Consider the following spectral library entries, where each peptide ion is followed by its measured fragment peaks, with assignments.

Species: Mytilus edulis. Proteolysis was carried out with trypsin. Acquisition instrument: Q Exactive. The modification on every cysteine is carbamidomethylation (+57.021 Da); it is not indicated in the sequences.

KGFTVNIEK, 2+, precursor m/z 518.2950
72.081  6 (imm. V); 74.060  3 (imm. T); 84.045  12 (imm. E-H2O); 84.081  100 (imm. K-NH3); 86.096  88 (imm. L/I)
101.071  6; 101.107  6 (a1); 102.055  12 (imm. E); 110.071  2; 120.081  6 (imm. F)
129.102  56 (y1-H2O); 130.086  18 (y1-NH3); 136.075  2; 141.102  2; 142.122  2
143.117  5; 147.112  25 (y1); 159.076  2; 169.097  3 (b2-NH3); 169.133  2
177.101  2; 186.123  3 (b2); 187.143  42; 199.180  33; 215.138  6
227.174  6; 228.133  2 (int. NI); 240.133  7; 258.144  20 (y2-H2O); 276.154  14 (y2)
288.133  3 (int. GFT-H2O); 306.142  2 (int. GFT); 315.164  2 (int. TVN); 330.127  2; 333.176  6
389.238  6 (y3); 391.178  2; 416.227  2 (b4-H2O); 444.209  6; 461.231  5
486.256  3 (y4-NH3); 503.280  10 (y4); 509.784  8 (p-NH3 2+); 515.292  2 (b5-H2O); 533.307  4 (b5)
576.260  2; 602.346  6 (y5); 612.309  2; 614.332  2; 630.323  7 (b6-NH3)
647.351  12 (b6); 648.346  5; 677.305  6; 703.400  9 (y6); 732.443  2 (a7)
760.432  9 (b7); 790.340  2; 808.345  31; 819.382  4; 820.375  12
850.467  9 (y7); 872.450  2 (b8-NH3); 889.467  6 (b8); 907.485  25 (y8)
Certainty: secure, 99%

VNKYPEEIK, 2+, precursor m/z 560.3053
84.044  2 (imm. E-H2O); 84.081  36 (imm. K-NH3); 84.086  2; 86.096  15 (imm. L/I); 102.055  2 (imm. E)
127.086  2; 129.102  85 (y1-H2O); 130.086  12 (y1-NH3); 136.076  8 (imm. Y); 147.112  28 (y1)
169.097  13; 184.107  2; 186.123  6 (a2); 197.091  13 (b2-NH3); 198.124  2
199.108  2 (int. PE-CO); 208.108  3; 209.092  7 (int. PE-H2O); 214.118  12 (b2); 226.118  28
227.101  13 (int. PE); 243.145  13 (int. NK); 244.166  2; 247.144  3; 260.196  21 (y2)
261.124  3 (int. YP); 274.154  3; 320.158  2; 325.186  8 (b3-NH3); 342.212  3 (b3)
356.144  43 (int. PEE); 371.225  9 (y3-H2O); 388.197  2; 389.186  2; 389.238  8 (y3)
406.206  8 (int. NKY); 417.177  5; 434.202  5; 441.233  7; 453.750  3 (y7 2+)
454.248  4; 458.744  4; 460.254  3; 469.227  17 (int. PEEI); 484.741  2
487.262  6; 488.253  5 (b4-NH3); 493.247  2; 502.255  2 (y8-NH3 2+); 505.273  13 (b4)
510.769  3 (y8 2+); 518.279  6 (y4); 519.205  11 (int. YPEE); 551.788  2 (p-NH3 2+); 597.325  3 (y5-H2O)
604.295  5; 615.332  100 (y5); 632.292  6; 647.295  3; 760.380  6 (y6-H2O)
778.395  47 (y6); 906.490  21 (y7); 1020.535  3 (y8); 1031.495  3
Certainty: secure, 99%

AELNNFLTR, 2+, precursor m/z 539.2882
84.045  12 (imm. E-H2O); 84.081  5; 86.097  83 (imm. L/I); 87.055  6 (imm. N); 102.055  42 (imm. E)
110.060  2; 110.071  8; 113.071  1; 116.071  2; 120.081  12 (imm. F)
127.087  2; 129.102  6; 136.076  18; 144.076  2; 147.112  2
155.081  20; 158.092  6 (y1-NH3); 173.092  83 (a2); 175.118  29 (y1); 183.112  7
193.098  9; 197.128  7 (int. LT-H2O); 199.069  2; 200.139  4 (int. LN-CO); 201.086  76 (b2)
211.107  3; 212.066  2; 215.138  11 (int. LT); 225.122  2; 228.134  11 (int. LN)
229.092  7 (int. NN); 234.123  2 (int. NF-CO); 259.139  6 (y2-NH3); 262.116  5 (int. NF); 276.166  32 (y2)
314.168  3 (b3); 339.167  2; 342.177  8 (int. LNN); 359.133  2; 372.224  5 (y3-NH3)
376.160  9 (int. NNF); 389.249  29 (y3); 399.233  2; 422.222  2; 427.195  2
444.226  3; 453.209  2; 489.246  2 (int. LNNF); 536.317  35 (y4); 545.745  2
616.305  2; 633.337  9 (y5-NH3); 650.360  49 (y5); 720.392  2; 730.349  6
747.378  20 (y6-NH3); 764.403  100 (y6); 775.378  9; 860.465  12 (y7-NH3); 877.486  82 (y7)
930.421  3; 953.443  2; 988.500  4; 1006.519  4 (y8)
Certainty: secure, 99%